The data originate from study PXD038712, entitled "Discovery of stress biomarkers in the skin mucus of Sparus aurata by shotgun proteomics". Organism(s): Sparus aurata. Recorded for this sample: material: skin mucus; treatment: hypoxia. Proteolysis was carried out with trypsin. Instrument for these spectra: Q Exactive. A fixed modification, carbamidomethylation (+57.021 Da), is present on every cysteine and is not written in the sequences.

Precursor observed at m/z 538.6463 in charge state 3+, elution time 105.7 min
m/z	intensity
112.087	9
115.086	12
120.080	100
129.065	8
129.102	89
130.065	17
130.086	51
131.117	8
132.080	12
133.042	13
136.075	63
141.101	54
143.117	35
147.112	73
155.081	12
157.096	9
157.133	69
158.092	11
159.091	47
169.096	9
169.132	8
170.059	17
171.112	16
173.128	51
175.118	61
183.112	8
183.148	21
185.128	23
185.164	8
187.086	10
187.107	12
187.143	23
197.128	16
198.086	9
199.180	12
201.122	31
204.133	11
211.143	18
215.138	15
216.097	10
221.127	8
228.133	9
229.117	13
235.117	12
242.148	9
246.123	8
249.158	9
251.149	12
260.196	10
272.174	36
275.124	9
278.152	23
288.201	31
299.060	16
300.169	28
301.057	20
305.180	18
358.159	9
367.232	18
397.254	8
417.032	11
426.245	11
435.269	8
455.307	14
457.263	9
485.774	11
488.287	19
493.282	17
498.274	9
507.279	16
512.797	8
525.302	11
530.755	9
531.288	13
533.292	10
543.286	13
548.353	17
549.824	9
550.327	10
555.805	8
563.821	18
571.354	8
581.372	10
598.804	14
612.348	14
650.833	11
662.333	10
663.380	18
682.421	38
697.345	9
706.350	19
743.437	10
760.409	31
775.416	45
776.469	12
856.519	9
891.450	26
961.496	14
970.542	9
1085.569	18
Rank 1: RGLKPTCSILPLMK, probability 90%
Modifications: only the fixed ones
Calculated monoisotopic mass: 1612.9157 Da
Bonds covered: 6 of 13
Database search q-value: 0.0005
Taxon: Sparus aurata
Observed mass: 1612.917 Da
Matched peaks: y1 = 147.112 | y2 = 278.152 | y4 = 488.287 | b4 = 455.307 | b9++ = 507.279 | b10++ = 563.821 | b11++ = 612.348 | y1-H2O = 129.102 | y1-NH3 = 130.086 | b9-H2O++ = 498.274 | immonium R-NH3 = 112.087 | immonium C(cam) = 133.042
Probably co-isolated: IWIEDITGK/2 at m/z 537.79, with y2 = 204.133 | b2 = 300.169 | y3 = 305.180 | y5 = 533.292 | y6 = 662.333 | y7 = 775.416 | y8 = 961.496